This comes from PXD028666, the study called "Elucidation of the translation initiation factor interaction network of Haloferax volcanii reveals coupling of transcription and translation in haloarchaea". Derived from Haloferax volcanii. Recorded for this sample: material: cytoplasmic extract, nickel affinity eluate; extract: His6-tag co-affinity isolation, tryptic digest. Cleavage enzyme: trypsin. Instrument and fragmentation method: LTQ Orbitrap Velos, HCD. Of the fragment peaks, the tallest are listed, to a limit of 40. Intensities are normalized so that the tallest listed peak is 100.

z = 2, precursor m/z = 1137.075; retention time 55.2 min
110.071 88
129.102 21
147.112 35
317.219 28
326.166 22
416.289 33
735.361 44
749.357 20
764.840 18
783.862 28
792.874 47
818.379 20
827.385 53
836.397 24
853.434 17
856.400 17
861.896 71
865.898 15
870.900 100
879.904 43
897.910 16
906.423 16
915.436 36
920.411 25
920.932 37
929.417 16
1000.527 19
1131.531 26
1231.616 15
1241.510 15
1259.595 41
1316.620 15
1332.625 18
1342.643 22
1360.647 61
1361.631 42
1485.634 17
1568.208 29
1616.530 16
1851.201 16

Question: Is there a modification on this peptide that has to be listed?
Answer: Modifications to report: none.

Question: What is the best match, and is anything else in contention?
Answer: ETIEEIREMQTHSSSVVAVK
P(correct): 99%
Next best: none close

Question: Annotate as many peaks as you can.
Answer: 147.112 = y1 | 317.219 = y3 | 416.289 = y4 | 1131.531 = b9 | 1259.595 = b10 | 1360.647 = b11 | 749.357 = b12++ | 792.874 = b13++ | 836.397 = b14++ | 879.904 = b15++ | 129.102 = y1-H2O | 853.434 = b7-H2O | 1342.643 = b11-H2O | 783.862 = b13-H2O++ | 827.385 = b14-H2O++ | 870.900 = b15-H2O++ | 920.932 = b16-NH3++ | 110.071 = immonium H

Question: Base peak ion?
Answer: It is b15-H2O++ at m/z 870.900: the first 15 residues (ETIEEIREMQTHSSS), charge 2+ after loss of water.